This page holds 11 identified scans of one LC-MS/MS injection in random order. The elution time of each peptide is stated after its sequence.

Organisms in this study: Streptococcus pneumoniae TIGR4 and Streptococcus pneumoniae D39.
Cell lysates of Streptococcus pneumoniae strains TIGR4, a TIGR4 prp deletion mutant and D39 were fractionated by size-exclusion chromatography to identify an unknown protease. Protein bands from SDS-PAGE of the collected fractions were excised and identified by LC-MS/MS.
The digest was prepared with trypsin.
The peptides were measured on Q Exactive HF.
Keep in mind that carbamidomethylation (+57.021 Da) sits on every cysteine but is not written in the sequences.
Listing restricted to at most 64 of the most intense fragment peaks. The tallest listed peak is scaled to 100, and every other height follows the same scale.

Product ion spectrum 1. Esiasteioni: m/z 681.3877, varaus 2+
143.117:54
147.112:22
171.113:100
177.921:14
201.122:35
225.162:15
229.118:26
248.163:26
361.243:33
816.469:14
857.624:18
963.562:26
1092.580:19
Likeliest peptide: VAVEFDNLILTK (very high)
What each peak is: 143.117: a2, 147.112: y1, 171.113: b2, 201.122: internal VE-CO, 229.118: internal VE, 248.163: y2, 361.243: y3, 816.469: y7, 963.562: y8, 1092.580: y9
RT: 75.4 min

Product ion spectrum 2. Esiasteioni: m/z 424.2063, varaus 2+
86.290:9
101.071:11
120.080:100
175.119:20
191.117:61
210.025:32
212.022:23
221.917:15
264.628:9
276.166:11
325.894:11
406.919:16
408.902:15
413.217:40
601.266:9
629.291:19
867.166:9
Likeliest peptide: AFTDHTR (very high)
What each peak is: 120.080: immonium F, 175.119: y1, 191.117: a2, 264.628: y4^2+, 276.166: y2, 413.217: y3, 629.291: y5
RT: 19.7 min

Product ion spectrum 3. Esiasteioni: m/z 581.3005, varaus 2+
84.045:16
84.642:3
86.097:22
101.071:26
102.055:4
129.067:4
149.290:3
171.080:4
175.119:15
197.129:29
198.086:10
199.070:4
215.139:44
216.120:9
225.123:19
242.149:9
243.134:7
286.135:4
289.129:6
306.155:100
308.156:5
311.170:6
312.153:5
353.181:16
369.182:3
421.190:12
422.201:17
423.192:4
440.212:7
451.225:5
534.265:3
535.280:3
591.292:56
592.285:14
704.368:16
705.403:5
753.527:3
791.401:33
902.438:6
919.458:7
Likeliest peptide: ELQSLGLDMR (very high)
What each peak is: 84.045: immonium E-H2O, 86.097: immonium L/I, 101.071: immonium Q, 102.055: a1, 175.119: y1, 215.139: a2, 225.123: b2-H2O, 242.149: internal LQ, 243.134: b2, 286.135: internal GLD, 289.129: y2-NH3, 306.155: y2, 353.181: b3-H2O, 421.190: y3, 440.212: b4-H2O, 451.225: y8-H2O^2+, 534.265: y4, 591.292: y5, 704.368: y6, 791.401: y7, 902.438: y8-NH3, 919.458: y8
RT: 62.8 min

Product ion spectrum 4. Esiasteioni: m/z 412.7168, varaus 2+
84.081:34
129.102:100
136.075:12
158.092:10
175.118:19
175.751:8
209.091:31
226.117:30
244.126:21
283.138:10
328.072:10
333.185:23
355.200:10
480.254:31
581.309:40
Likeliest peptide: DKTFGTR (very high)
What each peak is: 84.081: immonium K-NH3, 158.092: y1-NH3, 175.118: y1, 226.117: b2-H2O, 244.126: b2, 333.185: y3, 355.200: y6^2+, 480.254: y4, 581.309: y5
RT: 30.2 min

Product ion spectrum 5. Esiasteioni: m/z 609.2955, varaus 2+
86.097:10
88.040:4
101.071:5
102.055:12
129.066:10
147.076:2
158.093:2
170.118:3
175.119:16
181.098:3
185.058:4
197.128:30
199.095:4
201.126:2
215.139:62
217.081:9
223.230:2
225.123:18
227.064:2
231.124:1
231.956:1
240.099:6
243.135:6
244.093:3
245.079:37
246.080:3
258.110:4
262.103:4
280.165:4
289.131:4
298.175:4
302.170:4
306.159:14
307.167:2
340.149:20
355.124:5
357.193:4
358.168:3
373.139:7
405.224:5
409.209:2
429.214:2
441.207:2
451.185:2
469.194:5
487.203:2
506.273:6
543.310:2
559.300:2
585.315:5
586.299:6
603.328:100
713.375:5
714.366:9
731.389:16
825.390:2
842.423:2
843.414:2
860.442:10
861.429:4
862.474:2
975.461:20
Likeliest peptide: EIDEQPTVMR (very high)
What each peak is: 86.097: immonium L/I, 88.040: immonium D, 101.071: immonium Q, 102.055: a1, 158.093: y1-NH3, 175.119: y1, 215.139: a2, 217.081: internal DE-CO, 225.123: b2-H2O, 240.099: internal EQ-H2O, 243.135: b2, 245.079: internal DE, 258.110: internal EQ, 280.165: internal PTV-H2O, 289.131: y2-NH3, 298.175: internal PTV, 302.170: y5^2+, 306.159: y2, 340.149: b3-H2O, 355.124: internal DEQ-H2O, 357.193: y6-H2O^2+, 358.168: b3, 373.139: internal DEQ, 405.224: y3, 429.214: internal PTVM, 469.194: b4-H2O, 487.203: b4, 506.273: y4, 585.315: y5-H2O, 586.299: y5-NH3, 603.328: y5, 713.375: y6-H2O, 714.366: y6-NH3, 731.389: y6, 842.423: y7-H2O, 843.414: y7-NH3, 860.442: y7, 975.461: y8
RT: 47.3 min

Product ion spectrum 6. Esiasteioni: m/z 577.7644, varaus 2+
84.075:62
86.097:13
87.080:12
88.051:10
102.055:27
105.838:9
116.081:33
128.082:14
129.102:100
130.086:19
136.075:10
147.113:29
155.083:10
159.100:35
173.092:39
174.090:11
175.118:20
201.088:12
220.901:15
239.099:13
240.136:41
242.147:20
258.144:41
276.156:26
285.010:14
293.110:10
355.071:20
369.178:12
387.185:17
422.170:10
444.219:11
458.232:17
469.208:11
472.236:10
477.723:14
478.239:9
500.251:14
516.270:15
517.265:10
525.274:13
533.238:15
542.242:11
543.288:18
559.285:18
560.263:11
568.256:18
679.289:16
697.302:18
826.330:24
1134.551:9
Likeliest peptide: AEKEEYEEK (very high)
What each peak is: 102.055: immonium E, 129.102: y1-H2O, 130.086: y1-NH3, 136.075: immonium Y, 147.113: y1, 173.092: a2, 201.088: b2, 258.144: y2-H2O, 276.156: y2, 387.185: y3-H2O, 458.232: b4, 469.208: y7-NH3^2+, 477.723: y7^2+, 533.238: y8-H2O^2+, 542.242: y8^2+, 568.256: y4, 679.289: y5-H2O, 697.302: y5
RT: 29.2 min

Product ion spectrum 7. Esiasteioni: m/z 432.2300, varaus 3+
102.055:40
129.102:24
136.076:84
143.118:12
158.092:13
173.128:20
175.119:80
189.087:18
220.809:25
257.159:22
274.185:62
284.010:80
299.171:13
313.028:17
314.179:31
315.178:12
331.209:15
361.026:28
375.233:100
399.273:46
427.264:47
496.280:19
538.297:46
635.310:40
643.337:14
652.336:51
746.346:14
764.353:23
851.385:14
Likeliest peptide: KGAGISENYTVR (very high)
What each peak is: 102.055: immonium E, 136.076: immonium Y, 158.092: y1-NH3, 175.119: y1, 257.159: b3, 274.185: y2, 299.171: internal GAGI, 314.179: b4, 375.233: y3, 427.264: b5, 496.280: b6-H2O, 538.297: y4, 635.310: y5-NH3, 643.337: b7, 652.336: y5, 764.353: y6-NH3, 851.385: y7-NH3
RT: 46.2 min

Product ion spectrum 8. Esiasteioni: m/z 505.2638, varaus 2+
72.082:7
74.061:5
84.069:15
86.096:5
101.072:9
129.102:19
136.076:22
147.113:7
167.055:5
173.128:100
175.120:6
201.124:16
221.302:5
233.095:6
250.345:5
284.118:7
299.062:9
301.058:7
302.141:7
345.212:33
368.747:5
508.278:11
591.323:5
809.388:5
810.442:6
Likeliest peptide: TVATEYPTK (very high)
What each peak is: 72.082: immonium V, 74.061: a1, 129.102: y1-H2O, 136.076: immonium Y, 147.113: y1, 173.128: a2, 201.124: b2, 345.212: y3, 508.278: y4, 809.388: y7
RT: 40.0 min

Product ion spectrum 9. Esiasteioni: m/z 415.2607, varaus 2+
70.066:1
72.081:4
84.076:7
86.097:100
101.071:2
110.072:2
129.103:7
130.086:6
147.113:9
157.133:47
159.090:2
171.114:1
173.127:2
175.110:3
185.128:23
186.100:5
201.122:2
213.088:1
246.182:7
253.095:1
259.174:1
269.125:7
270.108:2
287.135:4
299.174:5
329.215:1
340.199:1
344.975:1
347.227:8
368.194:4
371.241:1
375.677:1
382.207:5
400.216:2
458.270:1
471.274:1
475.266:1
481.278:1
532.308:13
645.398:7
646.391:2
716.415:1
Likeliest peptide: LALGQTVK (very high)
What each peak is: 72.081: immonium V, 86.097: immonium L/I, 101.071: immonium Q, 129.103: y1-H2O, 130.086: y1-NH3, 147.113: y1, 157.133: a2, 171.114: internal LG, 173.127: internal TV-CO, 185.128: b2, 201.122: internal TV, 246.182: y2, 269.125: internal GQT-H2O, 287.135: internal GQT, 299.174: internal LGQ, 329.215: y3-H2O, 347.227: y3, 400.216: internal LGQT, 532.308: y5, 645.398: y6
RT: 42.4 min

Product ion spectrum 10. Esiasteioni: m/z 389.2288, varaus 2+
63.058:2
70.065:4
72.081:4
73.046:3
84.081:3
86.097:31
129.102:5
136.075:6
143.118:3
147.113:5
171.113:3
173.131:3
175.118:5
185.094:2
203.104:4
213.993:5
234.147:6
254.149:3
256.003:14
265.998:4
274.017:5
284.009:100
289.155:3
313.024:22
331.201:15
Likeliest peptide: LGLYPSK (high)
What each peak is: 70.065: immonium P, 84.081: immonium K-NH3, 86.097: immonium L/I, 129.102: y1-H2O, 136.075: immonium Y, 143.118: a2, 147.113: y1, 171.113: b2, 234.147: y2, 331.201: y3
RT: 49.8 min

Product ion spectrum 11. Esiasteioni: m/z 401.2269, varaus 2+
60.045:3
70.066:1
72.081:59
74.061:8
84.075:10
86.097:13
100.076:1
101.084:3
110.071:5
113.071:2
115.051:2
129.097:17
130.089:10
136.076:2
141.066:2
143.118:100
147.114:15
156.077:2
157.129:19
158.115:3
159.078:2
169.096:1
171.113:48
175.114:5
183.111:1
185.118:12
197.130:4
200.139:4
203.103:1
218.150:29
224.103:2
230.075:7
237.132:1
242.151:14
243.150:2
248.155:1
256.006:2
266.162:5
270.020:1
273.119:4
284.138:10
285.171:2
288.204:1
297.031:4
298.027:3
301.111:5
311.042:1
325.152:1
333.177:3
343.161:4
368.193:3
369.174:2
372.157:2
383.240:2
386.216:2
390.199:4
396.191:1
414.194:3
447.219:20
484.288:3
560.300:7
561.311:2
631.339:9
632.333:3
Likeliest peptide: AVALGGDAK (very high)
What each peak is: 72.081: immonium V, 86.097: immonium L/I, 115.051: internal GG, 130.089: y1-NH3, 143.118: a2, 147.114: y1, 171.113: b2, 200.139: y2-H2O, 218.150: y2, 242.151: b3, 333.177: y3, 343.161: internal LGGD, 390.199: y4, 447.219: y5, 560.300: y6, 631.339: y7
RT: 36.9 min